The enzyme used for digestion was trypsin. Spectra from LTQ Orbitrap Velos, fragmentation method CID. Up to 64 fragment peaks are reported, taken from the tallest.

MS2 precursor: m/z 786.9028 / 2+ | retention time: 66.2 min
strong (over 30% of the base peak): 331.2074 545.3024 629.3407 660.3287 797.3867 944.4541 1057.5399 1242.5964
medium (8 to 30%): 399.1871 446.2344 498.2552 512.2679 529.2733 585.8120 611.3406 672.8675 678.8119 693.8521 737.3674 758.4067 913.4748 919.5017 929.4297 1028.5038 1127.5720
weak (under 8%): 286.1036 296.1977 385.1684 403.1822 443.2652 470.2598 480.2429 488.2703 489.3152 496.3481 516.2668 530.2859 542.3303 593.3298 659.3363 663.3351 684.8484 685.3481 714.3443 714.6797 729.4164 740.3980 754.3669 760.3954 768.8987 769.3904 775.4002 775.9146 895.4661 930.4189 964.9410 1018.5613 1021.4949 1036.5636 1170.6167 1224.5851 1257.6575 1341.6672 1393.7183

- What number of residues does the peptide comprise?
  A total of 14 residues.

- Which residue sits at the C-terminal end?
  R, that is, arginine.

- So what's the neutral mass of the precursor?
  Taking the proton mass 1.00728 off the m/z and then multiplying by 2 gives 1571.791 Da.

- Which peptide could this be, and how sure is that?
  VSESILFHDVDVGR [0.99]

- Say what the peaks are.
  331.2074 y3
385.1684 b4-H2O
403.1822 b4
446.2344 y4
488.2703 a5
498.2552 b5-H2O
516.2668 b5
529.2733 y9(2+)
545.3024 y5
585.8120 y10(2+)
611.3406 b6-H2O
660.3287 y6
684.8484 y12-H2O(2+)
685.3481 y12-H2O(2+)+i
693.8521 y12(2+)
737.3674 y13(2+)
758.4067 b7-H2O
797.3867 y7
895.4661 b8-H2O
913.4748 b8
944.4541 y8
1028.5038 b9
1057.5399 y9
1127.5720 b10
1170.6167 y10
1224.5851 b11-H2O
1242.5964 b11
1257.6575 y11
1341.6672 b12

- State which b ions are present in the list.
  b4, b5, b8, b9, b10, b11 and b12.

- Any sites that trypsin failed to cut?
  It has none.